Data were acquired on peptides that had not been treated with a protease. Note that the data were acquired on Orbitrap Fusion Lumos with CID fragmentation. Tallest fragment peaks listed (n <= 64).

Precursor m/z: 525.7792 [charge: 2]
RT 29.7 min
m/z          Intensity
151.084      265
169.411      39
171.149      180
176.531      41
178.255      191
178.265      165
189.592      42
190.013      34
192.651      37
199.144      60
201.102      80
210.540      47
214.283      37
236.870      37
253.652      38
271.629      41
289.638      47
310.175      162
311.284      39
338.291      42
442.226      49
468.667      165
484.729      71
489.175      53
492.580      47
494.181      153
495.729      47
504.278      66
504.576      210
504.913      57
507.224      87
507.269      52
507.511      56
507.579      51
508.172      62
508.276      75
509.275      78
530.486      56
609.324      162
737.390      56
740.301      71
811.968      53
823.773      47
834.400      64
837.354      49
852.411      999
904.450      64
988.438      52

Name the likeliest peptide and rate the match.
VVDQTTLM[Oxidation]K
Estimated confidence: 99%

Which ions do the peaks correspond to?
171.149: a2
199.144: b2
442.226: b4
508.276: y4
609.324: y5
737.390: y6
834.400: y7-H2O
852.411: y7
904.450: b8

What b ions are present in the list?
b2, b4 and b8.

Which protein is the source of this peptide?
Transformation/transcription domain-associated protein (TRRAP, Q9Y4A5), residues 11 to 19.

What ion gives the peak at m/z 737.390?
Assignment for m/z 737.390: y6, i.e. the last 6 residues (QTTLMK), charge 1+.